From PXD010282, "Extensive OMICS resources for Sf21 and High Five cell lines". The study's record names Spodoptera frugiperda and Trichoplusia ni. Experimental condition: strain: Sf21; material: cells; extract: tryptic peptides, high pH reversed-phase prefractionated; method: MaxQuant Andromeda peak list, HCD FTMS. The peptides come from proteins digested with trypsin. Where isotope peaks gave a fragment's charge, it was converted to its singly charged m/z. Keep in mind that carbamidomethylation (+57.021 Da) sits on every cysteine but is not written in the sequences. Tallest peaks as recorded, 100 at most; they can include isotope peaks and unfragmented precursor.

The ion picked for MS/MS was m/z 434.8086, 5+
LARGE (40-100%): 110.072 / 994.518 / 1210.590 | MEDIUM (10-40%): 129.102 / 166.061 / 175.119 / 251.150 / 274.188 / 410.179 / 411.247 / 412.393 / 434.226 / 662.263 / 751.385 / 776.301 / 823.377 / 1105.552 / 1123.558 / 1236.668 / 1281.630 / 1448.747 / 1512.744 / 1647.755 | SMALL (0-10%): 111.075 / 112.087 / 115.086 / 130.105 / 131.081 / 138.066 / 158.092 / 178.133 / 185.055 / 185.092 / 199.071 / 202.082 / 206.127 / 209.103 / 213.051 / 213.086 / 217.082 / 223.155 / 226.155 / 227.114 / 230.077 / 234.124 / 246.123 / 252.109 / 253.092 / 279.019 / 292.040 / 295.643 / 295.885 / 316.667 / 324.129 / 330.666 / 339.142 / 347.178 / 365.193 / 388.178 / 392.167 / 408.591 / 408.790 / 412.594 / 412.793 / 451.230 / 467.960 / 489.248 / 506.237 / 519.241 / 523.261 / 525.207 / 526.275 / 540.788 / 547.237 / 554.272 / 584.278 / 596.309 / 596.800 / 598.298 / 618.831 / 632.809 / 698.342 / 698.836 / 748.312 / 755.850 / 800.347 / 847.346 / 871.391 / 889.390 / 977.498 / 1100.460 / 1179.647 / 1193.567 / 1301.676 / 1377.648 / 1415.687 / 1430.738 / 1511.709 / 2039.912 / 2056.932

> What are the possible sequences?
1. LHNSAHDNASESRPQDHVR (confidence 99%)

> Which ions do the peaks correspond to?
110.072 imm. H | 111.075 imm. H M+1 | 112.087 imm. R-NH3 | 158.092 y1-NH3 | 175.119 y1 | 199.071 int SE-H2O | 202.082 int NS | 206.127 y3++ | 209.103 int AH | 217.082 int SE | 223.155 a2 | 230.077 int DN | 251.150 b2 | 252.109 int HN | 253.092 int HD | 274.188 y2 | 324.129 int AHD | 330.666 b6++ | 339.142 int HNS | 365.193 b3 | 388.178 b7++ | 410.179 int HNSA | 411.247 y3 | 489.248 y8-NH3++ | 506.237 b14+++ | 523.261 b5 | 526.275 y4 | 596.800 y10-H2O++ | 632.809 y11-NH3++ | 698.342 y12++ | 751.385 y6 | 755.850 y13++ | 889.390 b8 | 977.498 y8-NH3 | 994.518 y8 | 1105.552 y9-H2O | 1123.558 y9 | 1193.567 y10-NH3 | 1210.590 y10 | 1281.630 y11 | 1647.755 y14 | 2039.912 y18-NH3 | 2056.932 y18